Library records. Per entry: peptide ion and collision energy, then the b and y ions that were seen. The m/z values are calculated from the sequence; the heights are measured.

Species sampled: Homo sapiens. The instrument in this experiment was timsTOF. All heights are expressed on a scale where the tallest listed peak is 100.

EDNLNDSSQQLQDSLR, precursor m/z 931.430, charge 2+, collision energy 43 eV
359.12 100 b3
472.20 69 b4
490.26 56 y4
586.25 72 b5
618.32 74 y5
731.40 50 y6
859.46 56 y7
1074.55 33 y9
1131.45 47 b10
1161.59 19 y10

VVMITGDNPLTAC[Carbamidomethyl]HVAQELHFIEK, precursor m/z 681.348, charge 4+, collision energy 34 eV
276.16 90 y2
330.18 65 b3
458.25 53 y7²⁺
536.31 62 y4
544.32 42 b5
557.80 88 y9²⁺
607.33 100 y10²⁺
755.36 64 b14²⁺
755.88 24 y12²⁺
786.45 98 y6
791.40 54 y13²⁺
841.92 71 y14²⁺
898.46 42 y15²⁺
915.49 69 y7
946.99 68 y16²⁺
1004.01 88 y17²⁺
1090.03 40 y19²⁺
1114.59 19 y9
1140.56 81 y20²⁺

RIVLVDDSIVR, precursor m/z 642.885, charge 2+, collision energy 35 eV
474.30 100 y4
581.41 29 b5
589.33 58 y5
696.44 55 b6
704.36 8 y6
803.43 6 y7
811.47 27 b7
898.50 31 b8
1011.58 43 b9
1110.65 52 b10
1128.66 29 y10

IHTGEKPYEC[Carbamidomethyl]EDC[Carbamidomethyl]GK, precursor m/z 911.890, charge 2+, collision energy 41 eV
352.20 43 b3
364.16 77 y3
409.22 58 b4
538.26 52 b5
666.36 65 b6
768.27 81 y6
1055.52 91 b9
1060.37 90 y8
1157.42 100 y9
1285.52 81 y10
1459.62 55 b12
1572.63 36 y13